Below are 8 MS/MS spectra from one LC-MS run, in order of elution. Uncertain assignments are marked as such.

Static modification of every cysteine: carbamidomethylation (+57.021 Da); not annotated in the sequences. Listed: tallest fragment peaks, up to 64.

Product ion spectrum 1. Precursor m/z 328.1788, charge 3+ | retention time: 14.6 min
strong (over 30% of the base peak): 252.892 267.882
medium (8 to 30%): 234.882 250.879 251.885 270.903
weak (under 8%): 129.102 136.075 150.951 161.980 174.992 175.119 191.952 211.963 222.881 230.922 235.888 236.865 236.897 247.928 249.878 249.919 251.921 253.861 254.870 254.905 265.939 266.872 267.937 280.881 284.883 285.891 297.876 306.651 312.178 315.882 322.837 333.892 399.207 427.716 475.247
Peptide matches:
1. KLEHYHR - 90%
Monoisotopic mass: 981.5144 Da | Error: +0.1 ppm | Organism: Homo sapiens | Order not shown by the fragments: L2-E3, H4-Y5
Peak assignments: 136.075 (imm. Y), 175.119 (y1), 306.651 (y4++), 312.178 (y2), 427.716 (y6++)

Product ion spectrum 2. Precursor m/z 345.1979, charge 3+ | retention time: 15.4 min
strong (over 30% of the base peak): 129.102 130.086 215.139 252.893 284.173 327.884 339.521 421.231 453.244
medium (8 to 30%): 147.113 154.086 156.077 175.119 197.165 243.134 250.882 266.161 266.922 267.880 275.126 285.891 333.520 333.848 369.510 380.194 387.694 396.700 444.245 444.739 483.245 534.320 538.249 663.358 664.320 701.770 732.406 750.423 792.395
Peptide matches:
1. KLEELHHK - 99%
Monoisotopic mass: 1032.5716 Da | Error: +0.2 ppm | Organism: Homo sapiens | Order not shown by the fragments: none
Peak assignments: 129.102 (y1-H2O), 130.086 (y1-NH3), 147.113 (y1), 215.139 (int LE-CO), 243.134 (int LE), 266.161 (y2-H2O), 275.126 (int HH), 284.173 (y2), 339.521 (prec-NH3+++), 380.194 (int ELH), 387.694 (y6-H2O++), 396.700 (y6++), 421.231 (y3), 444.245 (b7++), 444.739 (y7-NH3++), 453.244 (y7++), 483.245 (b4-NH3), 534.320 (y4), 663.358 (y5), 732.406 (b6-H2O), 750.423 (b6), 792.395 (y6)

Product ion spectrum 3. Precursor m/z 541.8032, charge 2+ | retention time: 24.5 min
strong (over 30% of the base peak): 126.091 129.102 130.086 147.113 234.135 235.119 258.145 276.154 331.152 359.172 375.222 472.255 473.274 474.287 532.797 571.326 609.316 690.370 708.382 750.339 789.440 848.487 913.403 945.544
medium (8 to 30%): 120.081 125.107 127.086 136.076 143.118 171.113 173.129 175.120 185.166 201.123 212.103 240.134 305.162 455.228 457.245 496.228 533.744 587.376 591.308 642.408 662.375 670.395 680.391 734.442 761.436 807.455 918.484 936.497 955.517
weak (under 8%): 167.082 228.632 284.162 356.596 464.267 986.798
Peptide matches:
1. HPNFLVVEK - 99%
Monoisotopic mass: 1081.5920 Da | Error: -0.2 ppm | Organism: Homo sapiens | Order not shown by the fragments: none
Peak assignments: 120.081 (imm. F), 129.102 (y1-H2O), 130.086 (y1-NH3), 147.113 (y1), 212.103 (int PN), 235.119 (b2), 258.145 (y2-H2O), 276.154 (y2), 305.162 (b5++), 331.152 (b3-H2O), 359.172 (int PNF), 375.222 (y3), 464.267 (y8-H2O++), 472.255 (int PNFL), 473.274 (y8++), 474.287 (y4), 496.228 (b4), 532.797 (prec-H2O++), 571.326 (int PNFLV), 587.376 (y5), 591.308 (b5-H2O), 609.316 (b5), 670.395 (int PNFLVV), 680.391 (a6), 690.370 (b6-H2O), 708.382 (b6), 734.442 (y6), 789.440 (b7-H2O), 807.455 (b7), 848.487 (y7), 918.484 (b8-H2O), 936.497 (b8), 945.544 (y8)

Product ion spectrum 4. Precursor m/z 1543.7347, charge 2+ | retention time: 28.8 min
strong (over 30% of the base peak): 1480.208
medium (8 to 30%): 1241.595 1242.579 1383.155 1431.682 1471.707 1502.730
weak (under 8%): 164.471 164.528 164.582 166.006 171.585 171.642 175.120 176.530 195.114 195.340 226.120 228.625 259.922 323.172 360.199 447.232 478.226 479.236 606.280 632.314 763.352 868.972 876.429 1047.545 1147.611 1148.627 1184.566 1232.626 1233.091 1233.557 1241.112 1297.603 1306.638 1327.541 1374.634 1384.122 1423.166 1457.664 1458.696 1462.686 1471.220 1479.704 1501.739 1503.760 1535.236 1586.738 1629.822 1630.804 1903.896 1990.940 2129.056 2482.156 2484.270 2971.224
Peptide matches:
1. GAPPPGEPGLSHSGSEQPEQTGLLMGGASGGAR - 90%
Monoisotopic mass: 3085.4523 Da | Error: +0.8 ppm | Organism: Homo sapiens | Order not shown by the fragments: G1-A2, P5-E7, P8-S13, S15-E16, P18-Q20, T21-L23, G26-A28, G30-A32
Peak assignments: 175.120 (y1), 226.120 (b3), 323.172 (b4), 360.199 (y4), 447.232 (y5), 606.280 (b7), 632.314 (y8), 763.352 (y9), 876.429 (y10), 1147.611 (y13), 1184.566 (b13), 1241.112 (y26++), 1241.595 (b14), 1384.122 (b30-NH3++), 1457.664 (b16), 1479.704 (y31++), 1501.739 (y16), 1502.730 (y16 isotope), 1535.236 (prec-NH3++), 1629.822 (y17)

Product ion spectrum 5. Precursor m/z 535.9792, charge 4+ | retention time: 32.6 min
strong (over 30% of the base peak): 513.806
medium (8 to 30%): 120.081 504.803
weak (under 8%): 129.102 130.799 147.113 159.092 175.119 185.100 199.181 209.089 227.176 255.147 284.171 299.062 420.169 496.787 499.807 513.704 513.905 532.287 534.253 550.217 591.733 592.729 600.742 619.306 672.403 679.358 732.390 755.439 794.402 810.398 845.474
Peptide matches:
1. (+42.01)-PSQM(+15.99)EHAMETMMFTFHK - 70%
2. (+42.01)-PSQMEHAM(+15.99)ETMMFTFHK - 25%
Organism: Homo sapiens
Peak assignments (first sequence): 120.081 (imm. F), 129.102 (y1-H2O), 147.113 (y1), 209.089 (b2-H2O), 284.171 (y2), 420.169 (b7++), 532.287 (y4), 550.217 (b9++), 591.733 (b10-H2O++), 600.742 (b10++), 679.358 (y5), 810.398 (y6)

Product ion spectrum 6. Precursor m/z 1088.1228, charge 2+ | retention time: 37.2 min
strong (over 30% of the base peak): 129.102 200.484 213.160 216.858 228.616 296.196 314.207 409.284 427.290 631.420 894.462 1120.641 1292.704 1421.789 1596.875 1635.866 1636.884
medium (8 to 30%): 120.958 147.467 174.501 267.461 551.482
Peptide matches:
1. LVTLISQQATLLASNEAFKK - 90%
Monoisotopic mass: 2174.2311 Da | Error: -0.0 ppm | Organism: Homo sapiens | Order not shown by the fragments: L1-V2, S6-Q8, A9-T10, A13-K20
Peak assignments: 129.102 (y1-H2O), 213.160 (b2), 296.196 (b3-H2O), 314.207 (b3), 409.284 (b4-H2O), 427.290 (b4), 894.462 (y8), 1120.641 (y10), 1292.704 (y12), 1635.866 (y15)

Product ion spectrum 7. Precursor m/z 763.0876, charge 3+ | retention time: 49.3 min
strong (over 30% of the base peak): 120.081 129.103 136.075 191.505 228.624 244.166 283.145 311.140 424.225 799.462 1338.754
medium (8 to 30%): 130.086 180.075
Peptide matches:
1. YFILPDSLPLDTLLVDVEPK - 90%
Monoisotopic mass: 2286.2399 Da | Error: +0.5 ppm | Organism: Homo sapiens | Order not shown by the fragments: Y1-F2, L4-L8, P9-L13, L14-E18, P19-K20
Peak assignments: 120.081 (imm. F), 129.103 (y1-H2O), 130.086 (y1-NH3), 136.075 (imm. Y), 244.166 (y2), 283.145 (a2), 311.140 (b2), 424.225 (b3), 799.462 (y7), 1338.754 (y12)

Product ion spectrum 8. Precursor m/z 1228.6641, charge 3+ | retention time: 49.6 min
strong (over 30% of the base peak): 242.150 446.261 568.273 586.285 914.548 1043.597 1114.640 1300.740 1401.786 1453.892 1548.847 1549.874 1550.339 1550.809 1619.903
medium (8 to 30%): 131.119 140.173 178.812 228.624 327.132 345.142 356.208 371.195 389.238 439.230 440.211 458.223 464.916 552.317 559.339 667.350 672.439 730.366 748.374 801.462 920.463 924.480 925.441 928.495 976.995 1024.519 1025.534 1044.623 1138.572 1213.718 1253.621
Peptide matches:
1. LQESQPGNAVIDKETIDLLAFTSVAELELLGLEK - 99%
Monoisotopic mass: 3682.9557 Da | Error: +4.0 ppm | Organism: Homo sapiens | Order not shown by the fragments: L1-Q2, P6-A9, I11-L19, L32-K34
Peak assignments: 242.150 (b2), 327.132 (int QES-H2O), 345.142 (int QES), 371.195 (b3), 389.238 (y3), 439.230 (int PGNAV), 440.211 (b4-H2O), 446.261 (y4), 458.223 (b4), 552.317 (int PGNAVI), 559.339 (y5), 568.273 (b5-H2O), 586.285 (b5), 672.439 (y6), 801.462 (y7), 914.548 (y8), 925.441 (b9), 1024.519 (b10), 1043.597 (y9), 1114.640 (y10), 1213.718 (y11), 1300.740 (y12), 1401.786 (y13), 1548.847 (y14), 1549.874 (y29++), 1619.903 (y15)

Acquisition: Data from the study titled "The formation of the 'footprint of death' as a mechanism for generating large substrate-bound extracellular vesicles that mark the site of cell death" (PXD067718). Sample species: Homo sapiens. Experimental condition: strain: A431; treatment: BH3-mimetic cocktail (ABT-737 plus S63845); dose: 2.5 µM ABT-737, 0.5 µM S63845. The protease here was trypsin. The instrument in this experiment was Orbitrap Eclipse; ions were fragmented by HCD.